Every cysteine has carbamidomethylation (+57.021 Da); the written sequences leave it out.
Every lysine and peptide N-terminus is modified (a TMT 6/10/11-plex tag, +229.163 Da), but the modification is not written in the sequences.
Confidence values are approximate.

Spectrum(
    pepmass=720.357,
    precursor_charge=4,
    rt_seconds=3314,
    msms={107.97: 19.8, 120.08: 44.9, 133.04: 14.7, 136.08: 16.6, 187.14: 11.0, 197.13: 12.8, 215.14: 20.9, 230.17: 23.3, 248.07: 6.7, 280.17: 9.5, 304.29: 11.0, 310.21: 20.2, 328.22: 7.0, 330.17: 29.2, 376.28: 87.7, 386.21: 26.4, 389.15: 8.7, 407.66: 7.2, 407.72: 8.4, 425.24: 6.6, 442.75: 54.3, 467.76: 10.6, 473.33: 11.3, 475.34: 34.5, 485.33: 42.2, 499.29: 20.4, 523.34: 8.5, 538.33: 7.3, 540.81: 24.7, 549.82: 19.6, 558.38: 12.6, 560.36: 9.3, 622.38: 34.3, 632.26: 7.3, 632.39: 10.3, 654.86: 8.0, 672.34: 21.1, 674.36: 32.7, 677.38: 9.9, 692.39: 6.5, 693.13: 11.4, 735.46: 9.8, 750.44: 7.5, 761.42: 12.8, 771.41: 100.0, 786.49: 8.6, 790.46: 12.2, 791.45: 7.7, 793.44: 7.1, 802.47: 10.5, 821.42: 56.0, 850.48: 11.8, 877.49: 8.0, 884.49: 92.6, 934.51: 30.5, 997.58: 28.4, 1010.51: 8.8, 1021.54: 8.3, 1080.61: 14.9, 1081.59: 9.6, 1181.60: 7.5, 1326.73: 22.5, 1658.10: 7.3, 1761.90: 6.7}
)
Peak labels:
376.28  y(1)
821.42  b(5)
120.08  imm(F)
475.34  y(2)
622.38  y(3)
674.36  b(4)
934.51  b(6)
230.17  cleaved tag
133.04  imm(C(cam))
558.38  y(3)-64
850.48  y(5)
735.46  y(4)
1010.51  y(6)
389.15  int CLD
786.49  y(5)-64
1021.54  b(7)
Rank 1: SIEDFLSCLDSATEACDIM[Oxidation]VK
How sure: 99%
Close rivals: n/a
Calculated mass: 2877.3852 Da | Backbone bonds with an ion: 10 of 20 | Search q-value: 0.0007 | Measured neutral mass: 2877.399 Da | Residues whose order the peaks leave open: S1-D4, C8-A15

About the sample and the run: The sample was prepared from Rattus norvegicus. Sample details: material: adenohypophysis; multiplexed conditions: negative control and GnRH (gonadorelin) treated. The proteins were cleaved with trypsin. The instrument was Q Exactive HF, and the fragmentation method was HCD.